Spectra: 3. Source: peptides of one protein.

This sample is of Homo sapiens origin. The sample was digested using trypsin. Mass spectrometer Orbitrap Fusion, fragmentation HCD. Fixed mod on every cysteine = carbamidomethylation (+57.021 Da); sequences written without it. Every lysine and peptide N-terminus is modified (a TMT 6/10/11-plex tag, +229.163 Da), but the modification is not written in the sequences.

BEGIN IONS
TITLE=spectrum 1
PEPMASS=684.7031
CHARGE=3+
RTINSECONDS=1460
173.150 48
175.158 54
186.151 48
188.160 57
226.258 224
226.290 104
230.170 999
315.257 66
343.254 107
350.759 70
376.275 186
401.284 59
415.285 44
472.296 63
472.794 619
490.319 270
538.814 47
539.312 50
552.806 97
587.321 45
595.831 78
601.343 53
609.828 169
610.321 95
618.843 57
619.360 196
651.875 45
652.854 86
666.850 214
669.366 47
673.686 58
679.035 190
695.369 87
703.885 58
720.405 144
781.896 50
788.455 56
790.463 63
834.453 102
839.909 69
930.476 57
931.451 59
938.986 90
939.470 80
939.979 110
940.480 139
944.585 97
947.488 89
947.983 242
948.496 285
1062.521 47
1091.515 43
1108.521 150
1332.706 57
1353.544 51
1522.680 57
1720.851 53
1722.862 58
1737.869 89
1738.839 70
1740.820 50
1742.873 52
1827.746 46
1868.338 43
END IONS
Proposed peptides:
  LKEDCNNTENK - 99%
Fragment annotation: 230.170 intact tag, 472.794 b4^2, 948.496 y6, 490.319 y2, 666.850 b7^2, 619.360 y3, 679.035 parent-NH3^3, 376.275 y1, 609.828 b6^2, 1108.521 y7, 720.405 y4, 343.254 b1, 834.453 y5, 944.585 b4, 552.806 b5^2, 350.759 b2^2, 315.257 a1, 931.451 y6-NH3, 1332.706 b7, 930.476 y6-H2O, 601.343 y3-H2O, 781.896 b9^2, 415.285 b3^2, 1091.515 y7-NH3

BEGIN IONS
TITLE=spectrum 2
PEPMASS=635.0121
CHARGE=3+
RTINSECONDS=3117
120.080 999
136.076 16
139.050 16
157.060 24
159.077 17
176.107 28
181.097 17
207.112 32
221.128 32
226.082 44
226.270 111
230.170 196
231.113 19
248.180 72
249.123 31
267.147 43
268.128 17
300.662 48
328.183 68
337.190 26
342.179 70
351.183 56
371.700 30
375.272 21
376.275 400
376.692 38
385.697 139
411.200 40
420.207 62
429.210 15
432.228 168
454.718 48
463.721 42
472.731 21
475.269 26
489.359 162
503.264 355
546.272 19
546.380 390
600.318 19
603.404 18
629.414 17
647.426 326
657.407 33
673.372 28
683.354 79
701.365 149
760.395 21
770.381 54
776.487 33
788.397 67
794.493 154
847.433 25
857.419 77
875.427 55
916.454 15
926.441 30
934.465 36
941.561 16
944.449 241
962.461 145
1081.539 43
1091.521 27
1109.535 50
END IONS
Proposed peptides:
  SDAPTSSSFFTGLK - 99%
Fragment annotation: 120.080 immonium F, 376.275 y1, 546.380 y3, 503.264 b3, 647.426 y4, 944.449 b8-H2O, 230.170 intact tag, 432.228 b2, 489.359 y2, 794.493 y5, 701.365 b5, 962.461 b8, 683.354 b5-H2O, 857.419 b7-H2O, 788.397 b6, 875.427 b7, 770.381 b6-H2O, 1109.535 b9, 1081.539 a9, 934.465 a8, 776.487 y5-H2O, 221.128 int FT-CO, 249.123 int FT, 673.372 a5, 1091.521 b9-H2O, 475.269 a3, 847.433 a7, 231.113 int FT-H2O, 600.318 b4, 159.077 int TG, 629.414 y4-H2O, 941.561 y6

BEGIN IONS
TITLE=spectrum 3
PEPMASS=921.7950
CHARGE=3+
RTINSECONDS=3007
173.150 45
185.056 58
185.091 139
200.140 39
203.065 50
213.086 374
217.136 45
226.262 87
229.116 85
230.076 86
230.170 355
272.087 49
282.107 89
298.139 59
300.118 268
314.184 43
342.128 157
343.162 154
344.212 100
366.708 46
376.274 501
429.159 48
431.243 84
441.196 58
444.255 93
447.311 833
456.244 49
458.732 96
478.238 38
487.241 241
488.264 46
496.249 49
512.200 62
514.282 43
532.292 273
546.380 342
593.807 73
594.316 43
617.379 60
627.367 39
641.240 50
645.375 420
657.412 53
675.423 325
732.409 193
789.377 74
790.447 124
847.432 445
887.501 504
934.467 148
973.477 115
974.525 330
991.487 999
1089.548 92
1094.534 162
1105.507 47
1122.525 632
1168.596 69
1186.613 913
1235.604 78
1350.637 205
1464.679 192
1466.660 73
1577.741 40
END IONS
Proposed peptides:
  NSTLSDSGMIDNLPDSPDEVAK - 99%
Fragment annotation: 991.487 b8, 1186.613 y9, 447.311 y2, 1122.525 b9, 887.501 y6, 376.274 y1, 847.432 b6, 645.375 b4, 213.086 int PD, 230.170 intact tag, 546.380 y3, 974.525 y7, 675.423 y4, 532.292 b3, 300.118 int PDS, 1350.637 b11, 732.409 b5, 1464.679 b12, 1094.534 a9, 342.128 int PDE, 343.162 int IDN, 934.467 b7, 185.091 int SP, 790.447 y5, 973.477 b8-H2O, 344.212 b1, 444.255 y6^2, 282.107 int PDS-H2O, 230.076 int DN, 229.116 int ID, 431.243 b2, 1235.604 b10, 593.807 y9^2, 1168.596 y9-H2O, 512.200 int PDSPD, 617.379 a4, 185.056 int SD-H2O, 441.196 int PDEV, 657.412 y4-H2O, 641.240 int PDSPDE, 203.065 int SD, 456.244 int IDNL, 429.159 int SPDE, 1105.507 b9-NH3, 514.282 b3-H2O, 627.367 b4-H2O

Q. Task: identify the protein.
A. SH3 domain-binding protein 4 (SH3BP4, Q9P0V3).

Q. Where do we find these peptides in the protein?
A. NSTLSDSGMIDNLPDSPDEVAK (116-137), SDAPTSSSFFTGLK (257-270), LKEDCNNTENK (805-815).

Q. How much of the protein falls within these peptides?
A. Covered: 47 of 963 residues = 5%.